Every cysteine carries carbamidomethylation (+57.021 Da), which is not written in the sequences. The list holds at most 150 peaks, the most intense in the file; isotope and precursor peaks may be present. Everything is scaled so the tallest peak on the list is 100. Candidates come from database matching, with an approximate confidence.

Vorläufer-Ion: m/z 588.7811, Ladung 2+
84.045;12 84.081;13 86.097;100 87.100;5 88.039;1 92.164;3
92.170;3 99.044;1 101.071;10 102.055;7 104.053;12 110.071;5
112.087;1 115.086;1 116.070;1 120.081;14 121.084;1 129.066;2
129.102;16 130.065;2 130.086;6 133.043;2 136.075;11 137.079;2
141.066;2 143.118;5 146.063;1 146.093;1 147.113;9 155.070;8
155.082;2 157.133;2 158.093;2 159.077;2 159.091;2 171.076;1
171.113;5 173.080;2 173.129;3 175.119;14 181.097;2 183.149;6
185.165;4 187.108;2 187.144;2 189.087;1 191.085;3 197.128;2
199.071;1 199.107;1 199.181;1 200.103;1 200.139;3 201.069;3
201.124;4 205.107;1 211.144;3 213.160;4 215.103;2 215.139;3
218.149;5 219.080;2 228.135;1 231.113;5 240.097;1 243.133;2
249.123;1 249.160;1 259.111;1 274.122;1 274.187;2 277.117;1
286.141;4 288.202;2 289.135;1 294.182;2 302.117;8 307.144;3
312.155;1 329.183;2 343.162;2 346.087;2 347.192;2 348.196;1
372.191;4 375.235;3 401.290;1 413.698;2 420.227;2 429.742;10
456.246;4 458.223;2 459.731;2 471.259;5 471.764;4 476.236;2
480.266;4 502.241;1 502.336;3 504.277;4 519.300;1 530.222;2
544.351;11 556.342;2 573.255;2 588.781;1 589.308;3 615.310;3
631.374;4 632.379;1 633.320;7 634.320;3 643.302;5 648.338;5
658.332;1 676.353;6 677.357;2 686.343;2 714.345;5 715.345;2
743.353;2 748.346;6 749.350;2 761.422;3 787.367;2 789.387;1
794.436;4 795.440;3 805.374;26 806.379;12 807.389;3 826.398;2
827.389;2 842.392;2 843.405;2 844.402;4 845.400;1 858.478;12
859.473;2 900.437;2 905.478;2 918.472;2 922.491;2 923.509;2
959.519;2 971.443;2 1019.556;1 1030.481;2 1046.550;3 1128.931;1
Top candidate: LGGSGVENQCR (prob. 55%)
Precursor neutral mass: 1175.548 Da
Assignments: 86.097 [Imm-L/I], 805.374 [y6], 175.119 [y1], 806.379 [y6 M+1], 84.045 [Imm-E-H2O], 101.071 [Imm-Q], 102.055 [Imm-E], 471.259 [b6], 714.345 [b8], 143.118 [a2], 171.113 [b2], 87.100 [Imm-L/I M+1], 372.191 [b5], 286.141 [internal GVE], 200.139 [a3], 842.392 [b9], 787.367 [y6-H2O], 158.093 [y1-NH3], 133.043 [Imm-C(cam)], 715.345 [b8 M+1], 343.162 [internal VEN], 588.781 [parent++], 112.087 [Imm-R-NH3], 228.135 [b3]

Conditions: The sample material stems from Mus musculus. The sample: material: brain tryptic digest; dose: 100 ng peptide injected. Enzyme used for proteolysis: trypsin. Recorded with HCD fragmentation (instrument: Q Exactive).